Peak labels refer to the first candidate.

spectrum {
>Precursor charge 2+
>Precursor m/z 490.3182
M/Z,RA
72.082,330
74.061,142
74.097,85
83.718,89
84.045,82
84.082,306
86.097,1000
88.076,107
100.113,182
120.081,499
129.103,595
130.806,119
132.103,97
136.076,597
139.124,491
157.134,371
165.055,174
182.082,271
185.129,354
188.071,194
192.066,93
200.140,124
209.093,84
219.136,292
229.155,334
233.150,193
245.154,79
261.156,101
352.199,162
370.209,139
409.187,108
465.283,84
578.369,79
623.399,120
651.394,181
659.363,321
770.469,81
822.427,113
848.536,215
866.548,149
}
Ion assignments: 132.103 [y(1)+ +L]; 233.150 [y(2)+ +T]; 370.209 [y(3)+ +H]; 866.548 [y(8)+]; 185.129 [b(2)+ +LA]; 848.536 [b(8)+]; 352.199 [y(3)-H2O+]; 465.283 [y(4)-H2O+]; 578.369 [y(5)-H2O+]; 157.134 [a(2)+]; 74.061 [imm. T]; 84.082 [imm. K-NH3]; 86.097 [imm. L/I]
Best candidate: LAAKLIHTL - 0.99
Molecular formula: C46H82N12O11
Calculated mass: 978.6226 Da
Mass error: -0.8 ppm
Bonds covered: 5 of 8
Organism: Homo sapiens
Neutral mass: 978.622 Da

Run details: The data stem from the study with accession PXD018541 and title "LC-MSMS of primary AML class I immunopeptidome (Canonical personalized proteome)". The sample under study is from Homo sapiens. Recorded for this sample: material: leukemic blasts; clinical group: acute myeloid leukemia; extract: MHC class I peptides. Enzyme: none (no digestion step). The experiment used Q Exactive HF as its mass spectrometer.